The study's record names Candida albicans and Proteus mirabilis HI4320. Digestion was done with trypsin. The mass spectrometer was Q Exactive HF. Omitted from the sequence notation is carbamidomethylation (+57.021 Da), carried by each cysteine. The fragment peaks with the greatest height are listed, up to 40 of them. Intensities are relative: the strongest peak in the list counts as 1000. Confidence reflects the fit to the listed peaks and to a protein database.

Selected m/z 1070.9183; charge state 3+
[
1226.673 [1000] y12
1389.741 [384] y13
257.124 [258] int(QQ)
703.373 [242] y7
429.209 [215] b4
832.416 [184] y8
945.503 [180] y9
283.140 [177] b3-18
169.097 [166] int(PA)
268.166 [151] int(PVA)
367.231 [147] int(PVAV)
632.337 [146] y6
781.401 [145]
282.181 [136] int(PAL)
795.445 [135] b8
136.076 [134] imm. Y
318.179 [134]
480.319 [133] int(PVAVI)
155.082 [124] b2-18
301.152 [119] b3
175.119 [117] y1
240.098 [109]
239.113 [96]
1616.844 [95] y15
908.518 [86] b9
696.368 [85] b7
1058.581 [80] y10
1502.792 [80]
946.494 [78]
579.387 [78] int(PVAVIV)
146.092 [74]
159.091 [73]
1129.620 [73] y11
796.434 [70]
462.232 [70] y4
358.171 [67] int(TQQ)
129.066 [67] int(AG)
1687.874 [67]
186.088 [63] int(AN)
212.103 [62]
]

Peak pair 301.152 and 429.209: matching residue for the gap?
Taking the difference yields 128.057, in agreement with glutamine (Q), residue mass 128.059.

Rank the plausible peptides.
- ATQQPVAVIVTSGTAVANLYPALIEAGLTGER, probability 0.99

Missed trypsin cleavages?
No site was missed.

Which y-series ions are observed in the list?
y1, y4, y6, y7, y8, y9, y10, y11, y12, y13 and y15.

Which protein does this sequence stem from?
2-succinyl-5-enolpyruvyl-6-hydroxy-3-cyclohexene-1-carboxylate synthase (menD, B4EZ42, Proteus mirabilis), residues 68 to 99.